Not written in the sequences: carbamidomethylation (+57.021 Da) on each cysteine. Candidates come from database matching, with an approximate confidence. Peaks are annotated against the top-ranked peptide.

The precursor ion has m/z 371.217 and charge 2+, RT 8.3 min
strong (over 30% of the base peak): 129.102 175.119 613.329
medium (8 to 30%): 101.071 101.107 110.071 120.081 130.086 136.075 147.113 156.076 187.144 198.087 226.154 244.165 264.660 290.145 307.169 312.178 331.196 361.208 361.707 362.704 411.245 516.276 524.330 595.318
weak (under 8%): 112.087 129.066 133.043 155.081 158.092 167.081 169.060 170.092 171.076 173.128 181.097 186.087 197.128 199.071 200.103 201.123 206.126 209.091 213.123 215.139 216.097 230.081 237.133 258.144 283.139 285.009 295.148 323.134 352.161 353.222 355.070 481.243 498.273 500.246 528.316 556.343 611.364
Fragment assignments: Q immonium (101.07), a1+ (101.11), y1-H2O+ (129.10), y1-NH3+ (130.09), y1+ (147.11), b2+ (226.15), y2+ (244.17), int PGQ (283.14), y6++ (307.17), y3+ (331.20), parent-NH3++ (362.70), b5-NH3+ (481.24), y5+ (516.28), b6+ (595.32), y6+ (613.33)
Ranking:
- KPGQSPK	strong, 95%
Elemental formula: C32H56N10O10; Theoretical neutral mass: 740.4181 Da; Bond coverage: 5 of 6; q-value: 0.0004; Neutral mass: 740.419 Da; Cleavage: one end was not made by the enzyme; Order not fixed by the main ion series: G3-Q4

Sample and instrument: This one is from Homo sapiens. Experimental condition: strain: HEK293T; material: cell lysate; extract: anti-FLAG immunoprecipitate, 3×FLAG peptide eluate; time: 48 h after transfection. The digest was prepared with trypsin. Spectra were acquired by HCD fragmentation; the instrument was Q Exactive HF.